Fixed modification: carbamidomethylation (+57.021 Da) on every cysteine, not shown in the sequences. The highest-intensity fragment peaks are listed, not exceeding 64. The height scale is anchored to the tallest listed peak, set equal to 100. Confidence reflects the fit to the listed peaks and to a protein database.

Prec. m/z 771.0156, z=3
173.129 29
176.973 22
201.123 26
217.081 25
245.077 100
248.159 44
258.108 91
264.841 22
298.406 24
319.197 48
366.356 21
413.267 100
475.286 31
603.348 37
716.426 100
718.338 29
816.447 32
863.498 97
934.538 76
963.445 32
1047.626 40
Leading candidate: AADECDDDDEKLAFLQGVATK
Match probability: 90%
Modifications: only the fixed ones | Chemical formula: C96H151N25O39S | Theoretical neutral mass: 2310.0322 Da | Mass error: -3.1 ppm | Share of listed intensity explained: 70% | Bonds covered: 9 of 20 | Neutral mass: 2310.025 Da | Order not fixed by the main ion series: A1-D3, E4-K11, G17-V18, T20-K21
Marked peaks: 201.123 y4-NH3 2+, 217.081 int. DE-CO, 245.077 int. DE, 248.159 y2, 258.108 b3, 319.197 y3, 475.286 y5, 603.348 y6, 716.426 y7, 863.498 y8, 934.538 y9, 1047.626 y10

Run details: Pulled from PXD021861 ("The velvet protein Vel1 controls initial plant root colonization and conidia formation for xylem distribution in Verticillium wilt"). Species: Verticillium dahliae JR2. The sample: strain: JR2; material: mycelium; medium: potato dextrose medium; time: 72 h growth; extract: GFP-Trap affinity pull-down. The proteins were cleaved with trypsin. Instrument | Q Exactive HF. Charge deconvolution was applied to those fragments whose charge was readable.